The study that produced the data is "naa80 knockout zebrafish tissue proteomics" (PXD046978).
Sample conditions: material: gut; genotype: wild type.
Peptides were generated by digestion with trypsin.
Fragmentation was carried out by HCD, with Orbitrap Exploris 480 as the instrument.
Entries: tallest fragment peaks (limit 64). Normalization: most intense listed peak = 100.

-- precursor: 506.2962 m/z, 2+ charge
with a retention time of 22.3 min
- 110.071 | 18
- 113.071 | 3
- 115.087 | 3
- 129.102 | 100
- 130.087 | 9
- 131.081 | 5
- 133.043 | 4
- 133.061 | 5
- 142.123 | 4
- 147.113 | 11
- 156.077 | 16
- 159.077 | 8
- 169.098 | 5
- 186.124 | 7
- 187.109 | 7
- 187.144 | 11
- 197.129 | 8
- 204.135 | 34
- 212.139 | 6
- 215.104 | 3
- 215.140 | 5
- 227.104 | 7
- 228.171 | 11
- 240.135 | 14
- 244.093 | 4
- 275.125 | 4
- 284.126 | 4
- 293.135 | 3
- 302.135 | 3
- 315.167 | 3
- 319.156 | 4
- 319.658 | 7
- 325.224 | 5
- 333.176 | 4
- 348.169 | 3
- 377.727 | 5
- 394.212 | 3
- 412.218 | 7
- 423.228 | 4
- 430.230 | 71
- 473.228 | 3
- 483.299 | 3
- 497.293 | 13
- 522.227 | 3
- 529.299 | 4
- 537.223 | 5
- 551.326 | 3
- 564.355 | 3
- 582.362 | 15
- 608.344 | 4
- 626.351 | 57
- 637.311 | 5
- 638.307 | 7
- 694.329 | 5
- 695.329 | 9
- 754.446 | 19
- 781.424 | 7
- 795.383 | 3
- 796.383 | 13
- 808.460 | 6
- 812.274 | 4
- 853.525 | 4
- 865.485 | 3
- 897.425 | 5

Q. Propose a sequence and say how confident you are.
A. GTVKPVPEGK - 99%

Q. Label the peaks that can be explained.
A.
y1-H2O 129.102
y1-NH3 130.087
a2 131.081
y1 147.113
b2 159.077
y2-H2O 186.124
y2-NH3 187.109
internal PV 197.129
y2 204.135
internal PE 227.104
internal VK 228.171
b3-H2O 240.135
internal PEG 284.126
y3-H2O 315.167
internal VKP 325.224
y3 333.176
y7 2+ 377.727
y4-H2O 412.218
internal PVPE 423.228
y4 430.230
parent-H2O 2+ 497.293
y5 529.299
b6-H2O 564.355
b6 582.362
y6-H2O 608.344
y6 626.351
y7 754.446
b8 808.460
b9 865.485

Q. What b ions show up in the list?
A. b2, b6, b8 and b9.